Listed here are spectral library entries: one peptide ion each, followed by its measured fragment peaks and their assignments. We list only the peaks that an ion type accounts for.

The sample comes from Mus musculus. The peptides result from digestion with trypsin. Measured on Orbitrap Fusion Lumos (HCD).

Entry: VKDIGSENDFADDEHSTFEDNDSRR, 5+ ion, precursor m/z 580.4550
175.1188	15	y1
209.6295	27	y3(2+)
228.1706	8	b2
230.0773	10	int(ND)
235.1076	24	int(DF-CO)
244.0928	10	int(EN)
263.1022	7	int(DF)
324.1651	32	y5(2+)
343.1978	10	b3
381.6787	12	y6(2+)
418.2525	8	y3
455.2050	19	y11(3+)
498.2197	9	y12(3+)
519.7345	9	y8(2+)
536.5624	22	y13(3+)
570.2573	17	y9(2+)
574.9044	55	y14(3+)
598.5835	100	y15(3+)
600.3369	10	b6
613.7744	70	y10(2+)
647.3246	7	y5
647.6071	31	y16(3+)
673.7948	6	y11-NH3(2+)
682.3054	44	y11(2+)
685.9491	12	y17(3+)
729.3760	8	b7
737.8217	13	y12-H2O(2+)
746.8271	25	y12(2+)
804.3405	36	y13(2+)
852.8440	7	y14-H2O(2+)
853.3433	12	y14-NH3(2+)
861.8531	59	y14(2+)
897.3707	57	y15(2+)
958.4489	16	b9
970.9034	15	y16(2+)
ID confidence: 0.99

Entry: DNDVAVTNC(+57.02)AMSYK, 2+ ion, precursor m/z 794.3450
136.0756	16	imm(Y)
147.1124	24	y1
171.1125	7	int(VA)
173.1284	9	int(VT-CO)
201.1233	9	int(VT)
212.0667	9	b2-H2O
213.0504	10	b2-NH3
230.0771	42	b2
286.1408	8	int(DVA)
310.1788	8	y2
328.0786	20	b3-NH3
345.1045	100	b3
397.2091	23	y3
444.1754	15	b4
515.2101	9	b5
528.2499	13	y4
599.2847	11	y5
759.3196	10	y6
873.3660	10	y7
974.4075	43	y8
1073.4718	25	y9
1074.4784	25	y9+i
1144.5074	38	y10
1145.5197	41	y10+i
ID confidence: 0.99

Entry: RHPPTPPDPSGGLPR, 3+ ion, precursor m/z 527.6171
175.1185	80	y1
187.1073	31	b3-H2O(2+)
272.1712	21	y2
276.1565	21	b2-H2O
294.1672	29	b2
310.1396	31	int(PPD)
342.1967	21	y7(2+)
496.7617	85	y10(2+)
521.6116	26	precursor-H2O(3+)
521.9448	52	precursor-NH3(3+)
571.3092	75	b5-H2O
586.3261	32	y6
589.3216	23	b5
683.3829	100	y7
895.4600	36	y9
898.4482	46	b8
ID confidence: 0.99

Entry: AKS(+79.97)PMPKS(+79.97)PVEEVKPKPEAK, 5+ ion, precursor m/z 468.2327
169.1331	13	int(PV-CO)
197.1278	10	int(PV)
200.1394	33	b2
201.1243	10	y2-NH3
218.1497	42	y2
226.1547	70	int(PK)
227.1023	11	int(PE)
228.1711	11	int(VK)
259.0923	14	int(EE)
269.1609	14	b3-H3PO4
335.2013	22	y6(2+)
366.2150	21	b4-H3PO4
399.2498	12	y7(2+)
444.2461	66	y4
448.7817	12	y8(2+)
450.9245	16	y12(3+)
493.7340	10	b9-H3PO4(2+)
497.2554	15	b5-H3PO4
504.2997	12	y9-H2O(2+)
568.8217	24	y10-H2O(2+)
572.3407	10	y5
577.8251	53	y10(2+)
581.6433	26	y15(3+)
595.2328	9	b5
627.3577	14	y11(2+)
651.3774	12	y6-H2O
669.3941	100	y6
675.8880	13	y12(2+)
710.3923	9	y13-H3PO4(2+)
797.4869	15	y7
ID confidence: 0.99